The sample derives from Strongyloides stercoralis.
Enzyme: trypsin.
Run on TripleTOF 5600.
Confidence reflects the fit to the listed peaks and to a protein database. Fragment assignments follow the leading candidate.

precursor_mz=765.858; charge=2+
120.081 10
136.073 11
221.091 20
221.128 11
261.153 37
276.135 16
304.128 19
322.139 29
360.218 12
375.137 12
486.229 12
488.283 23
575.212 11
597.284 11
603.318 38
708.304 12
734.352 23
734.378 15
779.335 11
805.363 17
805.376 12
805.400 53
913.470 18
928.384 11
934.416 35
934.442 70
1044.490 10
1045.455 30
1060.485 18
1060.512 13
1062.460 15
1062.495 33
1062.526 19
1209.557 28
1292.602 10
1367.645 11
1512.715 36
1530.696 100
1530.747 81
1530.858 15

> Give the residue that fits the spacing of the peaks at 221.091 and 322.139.
The two peaks differ by 101.048; this matches threonine (T), residue mass 101.048.

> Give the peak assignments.
261.153 = y2 +NK | 360.218 = y3 +V | 488.283 = y4 +Q | 603.318 = y5 +D | 734.352 = y6 +M | 805.376 = y7 +A | 934.442 = y8 +E | 1062.495 = y9 +Q | 1209.557 = y10 +F | 1367.645 = y12 +GT | 221.091 = b2 +YG | 322.139 = b3 +T | 928.384 = b8 | 1044.490 = y9-H2O | 1045.455 = y9-NH3 | 1292.602 = y11-H2O | 304.128 = b3-H2O | 708.304 = b6-H2O | 779.335 = b7-H2O | 1530.696 = precursor | 276.135 = FQ internal | 120.081 = F immonium

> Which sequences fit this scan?
* YGTFQEAMDQVNK, probability 99%

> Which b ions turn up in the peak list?
b2, b3 and b8.

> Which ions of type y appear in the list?
y2, y3, y4, y5, y6, y7, y8, y9, y10 and y12.